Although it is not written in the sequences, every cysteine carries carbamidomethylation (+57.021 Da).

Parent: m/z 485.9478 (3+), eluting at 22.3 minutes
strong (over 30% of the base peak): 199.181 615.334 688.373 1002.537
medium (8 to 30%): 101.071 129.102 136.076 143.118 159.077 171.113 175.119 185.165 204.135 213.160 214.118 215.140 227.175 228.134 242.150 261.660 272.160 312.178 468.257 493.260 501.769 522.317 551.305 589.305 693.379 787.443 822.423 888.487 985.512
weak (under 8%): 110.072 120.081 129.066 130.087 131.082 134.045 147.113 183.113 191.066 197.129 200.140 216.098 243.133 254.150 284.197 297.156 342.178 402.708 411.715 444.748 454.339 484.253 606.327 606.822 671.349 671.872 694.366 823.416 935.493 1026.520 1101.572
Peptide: LIGAVNTVVNRDGK
P(correct): 0.99
Calculated mass: 1454.8205 Da | Share of listed intensity explained: 66% | Source protein: Shikimate dehydrogenase (NADP(+)) (aroE, B0ME96) | Position in protein: 89-102 | Precursor neutral mass: 1454.822 Da
Fragment annotation:
m/z 147.113: y1+
m/z 204.135: y2+
m/z 589.305: y5+
m/z 688.373: y6+
m/z 787.443: y7+
m/z 888.487: y8+
m/z 444.748: y8++
m/z 1002.537: y9+
m/z 501.769: y9++
m/z 551.305: y10++
m/z 615.334: y12++
m/z 671.872: y13++
m/z 227.175: b2+
m/z 284.197: b3+
m/z 129.102: y1-H2O+
m/z 130.087: y1-NH3+
m/z 671.349: y6-NH3+
m/z 985.512: y9-NH3+
m/z 493.260: y9-NH3++
m/z 606.327: y12-H2O++
m/z 606.822: y12-NH3++
m/z 199.181: a2+
m/z 101.071: internal-GA-CO
m/z 129.066: internal-GA
m/z 143.118: internal-IG-CO
m/z 171.113: internal-IG
m/z 214.118: internal-VN
m/z 216.098: internal-NT
m/z 228.134: internal-GAV
m/z 242.150: internal-IGA
m/z 342.178: internal-GAVN

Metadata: Species in the dataset: Anaerostipes caccae and Pseudoramibacter alactolyticus. Sample conditions: material: cells; time: mid-exponential phase. The peptides result from digestion with trypsin. Instrument: Q Exactive (fragmentation by HCD).